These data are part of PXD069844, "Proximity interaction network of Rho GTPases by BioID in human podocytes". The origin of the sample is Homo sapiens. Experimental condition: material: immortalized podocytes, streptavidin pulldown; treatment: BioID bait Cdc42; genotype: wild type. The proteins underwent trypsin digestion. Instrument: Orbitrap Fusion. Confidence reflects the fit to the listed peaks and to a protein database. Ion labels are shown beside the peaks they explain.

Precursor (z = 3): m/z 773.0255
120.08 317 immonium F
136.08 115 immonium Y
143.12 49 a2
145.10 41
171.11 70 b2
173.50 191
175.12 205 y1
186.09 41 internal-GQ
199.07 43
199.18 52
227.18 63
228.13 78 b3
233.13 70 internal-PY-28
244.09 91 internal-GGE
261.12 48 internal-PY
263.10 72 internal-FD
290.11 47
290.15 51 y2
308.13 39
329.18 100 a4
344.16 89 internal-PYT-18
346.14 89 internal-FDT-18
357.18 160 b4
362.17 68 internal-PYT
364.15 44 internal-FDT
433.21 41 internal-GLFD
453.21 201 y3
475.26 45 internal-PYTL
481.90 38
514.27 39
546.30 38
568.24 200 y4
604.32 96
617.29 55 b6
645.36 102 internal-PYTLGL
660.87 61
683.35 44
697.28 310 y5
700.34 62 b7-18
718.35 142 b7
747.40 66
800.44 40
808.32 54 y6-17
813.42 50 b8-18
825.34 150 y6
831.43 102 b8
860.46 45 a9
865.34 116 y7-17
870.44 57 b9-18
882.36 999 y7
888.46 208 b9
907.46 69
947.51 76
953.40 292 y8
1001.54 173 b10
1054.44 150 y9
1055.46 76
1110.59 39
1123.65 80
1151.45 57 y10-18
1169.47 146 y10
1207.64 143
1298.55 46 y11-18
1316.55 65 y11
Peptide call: IGGEPYTLGLFDTAGQEDYDR
Probability: 0.99
PTMs: none | Molecular formula: C102H149N25O37 | Calculated monoisotopic mass: 2316.0546 Da | Error: +0.0 ppm | Explained intensity: 80% | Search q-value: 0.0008 | Taxon: Homo sapiens | Neutral mass: 2316.055 Da